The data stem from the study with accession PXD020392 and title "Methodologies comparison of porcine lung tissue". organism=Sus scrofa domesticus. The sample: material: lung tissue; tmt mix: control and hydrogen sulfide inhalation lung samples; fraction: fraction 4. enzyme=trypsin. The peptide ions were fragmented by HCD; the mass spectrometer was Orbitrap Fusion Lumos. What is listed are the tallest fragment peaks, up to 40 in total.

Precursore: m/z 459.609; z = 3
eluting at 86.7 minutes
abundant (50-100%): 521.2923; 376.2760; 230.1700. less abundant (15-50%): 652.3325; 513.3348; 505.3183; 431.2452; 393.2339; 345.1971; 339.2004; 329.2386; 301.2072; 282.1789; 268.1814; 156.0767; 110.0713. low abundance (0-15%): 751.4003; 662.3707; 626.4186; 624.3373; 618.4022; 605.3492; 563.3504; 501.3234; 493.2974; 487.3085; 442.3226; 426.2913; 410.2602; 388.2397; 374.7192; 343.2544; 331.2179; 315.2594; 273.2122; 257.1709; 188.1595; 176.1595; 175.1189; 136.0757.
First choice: [+229.1629]-YQMVIHK[+229.1629] (0.98)
Mods: a TMT 6/10/11-plex tag on the N-terminus and a TMT 6/10/11-plex tag on K7
Monoisotopic mass: 1375.8052 Da
Intensity explained: 53%
Cleavages seen: 6 of 6
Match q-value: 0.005
Measured neutral mass: 1375.805 Da
Order taken from the database: none
Fragment matches: 110.0713 imm(H), 136.0757 imm(Y), 230.1700 tag ion, 257.1709 y2++, 376.2760 y1+, 393.2339 b1+, 493.2974 a2+, 513.3348 y2+, 521.2923 b2+, 624.3373 a3+, 626.4186 y3+, 652.3325 b3+, 751.4003 b4+